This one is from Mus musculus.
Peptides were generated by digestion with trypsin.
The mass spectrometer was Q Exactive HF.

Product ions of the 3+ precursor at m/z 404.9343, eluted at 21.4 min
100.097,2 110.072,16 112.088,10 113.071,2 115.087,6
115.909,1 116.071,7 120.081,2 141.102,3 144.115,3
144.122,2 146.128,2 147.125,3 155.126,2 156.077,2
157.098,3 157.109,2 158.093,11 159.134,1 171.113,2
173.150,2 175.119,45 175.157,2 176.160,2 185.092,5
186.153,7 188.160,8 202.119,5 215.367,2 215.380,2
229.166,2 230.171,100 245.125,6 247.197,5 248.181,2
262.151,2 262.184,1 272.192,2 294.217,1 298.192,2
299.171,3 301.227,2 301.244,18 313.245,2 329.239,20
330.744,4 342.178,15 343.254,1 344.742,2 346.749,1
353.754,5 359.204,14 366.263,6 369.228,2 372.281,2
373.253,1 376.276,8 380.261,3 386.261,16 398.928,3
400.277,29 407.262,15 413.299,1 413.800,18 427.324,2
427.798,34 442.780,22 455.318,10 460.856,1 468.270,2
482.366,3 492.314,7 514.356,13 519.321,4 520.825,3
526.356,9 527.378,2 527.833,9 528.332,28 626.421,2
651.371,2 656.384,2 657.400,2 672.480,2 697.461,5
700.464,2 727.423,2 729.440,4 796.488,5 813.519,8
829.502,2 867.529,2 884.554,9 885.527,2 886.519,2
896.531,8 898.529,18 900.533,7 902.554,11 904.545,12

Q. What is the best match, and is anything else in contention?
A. [TMT6plex]-VAPK[TMT6plex]PSR
Match confidence: 95%

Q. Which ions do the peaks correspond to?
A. [(112.09, "imm. R-17"), (157.11, "y1-18"), (158.09, "y1-17"), (175.12, "y1"), (230.17, "intact tag"), (245.13, "y2-17"), (262.15, "y2"), (301.24, "a1"), (329.24, "b1"), (342.18, "y3-17"), (359.20, "y3"), (372.28, "a2"), (398.93, "precursor-18^3"), (400.28, "b2"), (407.26, "y5^2"), (427.80, "b4^2"), (442.78, "y6^2"), (526.36, "internal-APK[TMT6plex]"), (796.49, "y5-17"), (813.52, "y5"), (867.53, "y6-17"), (884.55, "y6")]

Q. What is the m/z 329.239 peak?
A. That's b1 at m/z 329.239, in other words the first residue (V), charge 1+.